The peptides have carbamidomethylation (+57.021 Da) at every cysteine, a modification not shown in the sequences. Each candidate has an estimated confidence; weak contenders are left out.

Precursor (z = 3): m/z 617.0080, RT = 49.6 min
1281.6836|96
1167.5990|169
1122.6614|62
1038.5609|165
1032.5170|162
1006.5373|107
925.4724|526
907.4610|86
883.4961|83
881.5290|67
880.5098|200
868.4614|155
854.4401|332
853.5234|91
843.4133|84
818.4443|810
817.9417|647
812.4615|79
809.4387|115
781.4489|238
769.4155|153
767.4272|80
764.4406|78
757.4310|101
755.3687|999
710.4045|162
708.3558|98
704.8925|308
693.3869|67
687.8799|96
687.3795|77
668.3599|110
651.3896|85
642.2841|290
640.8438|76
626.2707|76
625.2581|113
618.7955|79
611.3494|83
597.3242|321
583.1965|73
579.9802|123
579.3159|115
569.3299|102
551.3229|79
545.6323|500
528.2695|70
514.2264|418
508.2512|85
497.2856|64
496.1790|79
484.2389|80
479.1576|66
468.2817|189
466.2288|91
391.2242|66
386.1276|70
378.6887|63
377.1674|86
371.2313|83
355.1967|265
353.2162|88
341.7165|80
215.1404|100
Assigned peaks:
y(3)	377.1674
y(4)	514.2264
y(5)	642.2841
y(6)	755.3687
y(7)	854.4401
y(8)	925.4724
y(9)	1038.5609
y(10)	1167.5990
y(11)++	640.8438
y(12)++	704.8925
y(13)++	769.4155
y(14)++	817.9417
y(14)+++	545.6323
y(15)++	868.4614
y(15)+++	579.3159
b(2)	215.1404
b(5)	569.3299
y(5)-NH3	625.2581
y(8)-H2O	907.4610
y(14)-NH3++	809.4387
b(5)-H2O	551.3229
int EKI-H2O	353.2162
int PEK	355.1967
int EKI	371.2313
int PEKI	468.2817
int QHDD	496.1790
int PEKIE	597.3242
int PEKIEI	710.4045
y(14)++ 13C	818.4443
Interpretation: LTPEKIEIAVLQHDDK
Reliability: 0.99
Calculated monoisotopic mass: 1847.9993 Da; Intensity explained: 70%; Cleavages seen: 13 of 15; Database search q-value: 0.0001; Neutral mass: 1848.002 Da

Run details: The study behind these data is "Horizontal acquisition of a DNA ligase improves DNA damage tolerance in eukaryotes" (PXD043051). Taxonomy: Adineta vaga. The digesting enzyme was trypsin. Analysis was carried out on timsTOF Pro.